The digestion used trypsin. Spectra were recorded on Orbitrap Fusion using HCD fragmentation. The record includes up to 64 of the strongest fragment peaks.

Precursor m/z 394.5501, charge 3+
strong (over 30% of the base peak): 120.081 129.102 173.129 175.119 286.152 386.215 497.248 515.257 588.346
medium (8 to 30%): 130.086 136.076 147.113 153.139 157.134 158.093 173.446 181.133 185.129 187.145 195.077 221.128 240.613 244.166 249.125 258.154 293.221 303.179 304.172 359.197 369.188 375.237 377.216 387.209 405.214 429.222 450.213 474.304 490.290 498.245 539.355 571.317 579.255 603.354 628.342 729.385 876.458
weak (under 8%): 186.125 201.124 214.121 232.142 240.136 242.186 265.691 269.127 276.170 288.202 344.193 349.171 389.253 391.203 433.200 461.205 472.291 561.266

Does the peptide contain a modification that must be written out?
Yes, oxidation on M7.

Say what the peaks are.
175.119 (y1), 303.179 (y2), 450.213 (y3), 579.255 (y4), 242.186 (b2), 389.253 (b3), 158.093 (y1-NH3), 286.152 (y2-NH3), 386.215 (y3-CH4SO), 515.257 (y4-CH4SO), 628.342 (y5-CH4SO), 729.385 (y6-CH4SO), 876.458 (y7-CH4SO), 186.125 (b3-H2O²⁺), 472.291 (b4-H2O), 377.216 (int KFT), 120.081 (F immonium)

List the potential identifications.
  LKFTIEM(ox)QR - 0.99

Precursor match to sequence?
Theoretical m/z 394.5498; mass error +0.9 ppm.